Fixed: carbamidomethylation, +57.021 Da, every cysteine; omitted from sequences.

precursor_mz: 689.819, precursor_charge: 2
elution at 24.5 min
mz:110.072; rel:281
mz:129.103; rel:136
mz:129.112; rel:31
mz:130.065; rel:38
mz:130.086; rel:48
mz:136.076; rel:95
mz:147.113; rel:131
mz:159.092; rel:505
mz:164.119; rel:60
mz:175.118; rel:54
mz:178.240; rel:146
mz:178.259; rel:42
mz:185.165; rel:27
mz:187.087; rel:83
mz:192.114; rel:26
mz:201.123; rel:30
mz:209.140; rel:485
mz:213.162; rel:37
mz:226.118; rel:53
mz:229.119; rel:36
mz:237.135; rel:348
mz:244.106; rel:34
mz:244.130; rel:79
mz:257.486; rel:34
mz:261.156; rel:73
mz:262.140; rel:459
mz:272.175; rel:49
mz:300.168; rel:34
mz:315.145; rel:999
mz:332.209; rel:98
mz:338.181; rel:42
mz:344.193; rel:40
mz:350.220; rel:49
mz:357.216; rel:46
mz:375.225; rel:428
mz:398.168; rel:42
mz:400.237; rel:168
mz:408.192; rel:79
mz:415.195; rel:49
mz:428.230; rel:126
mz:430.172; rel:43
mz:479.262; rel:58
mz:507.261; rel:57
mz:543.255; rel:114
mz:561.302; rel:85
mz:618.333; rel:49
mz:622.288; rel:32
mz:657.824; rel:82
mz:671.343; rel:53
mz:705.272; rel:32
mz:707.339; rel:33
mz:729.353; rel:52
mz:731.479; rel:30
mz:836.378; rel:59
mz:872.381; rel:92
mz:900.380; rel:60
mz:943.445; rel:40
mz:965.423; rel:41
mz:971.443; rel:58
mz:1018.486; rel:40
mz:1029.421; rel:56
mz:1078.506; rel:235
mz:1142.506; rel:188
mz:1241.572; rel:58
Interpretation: HVLEYDDVM(ox)NK (prob. 99%)
Modified residues: oxidation on M9 | Matched intensity: 42% | Backbone bonds with an ion: 9 of 10 | Residues the ladder does not order: Y5-D6
Ion assignments:
110.07 H immonium
129.10 y1-H2O
130.09 y1-NH3
136.08 Y immonium
147.11 y1
209.14 a2
237.14 b2
244.13 y2-NH3
261.16 y2
332.21 b3-H2O
344.19 y3-CH4SO
350.22 b3
408.19 y3
479.26 b4
507.26 y4
622.29 y5
657.82 precursor-CH4SO^2
836.38 y7-CH4SO
872.38 b7
900.38 y7
965.42 y8-CH4SO
971.44 b8
1029.42 y8
1078.51 y9-CH4SO
1142.51 y9
1241.57 y10

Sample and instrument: The biological source of the sample is Moorella thermoacetica ATCC 39073. Sample details: strain: ATCC 39073. The proteins had been digested by trypsin. Data were collected with HCD fragmentation on Orbitrap Fusion Lumos.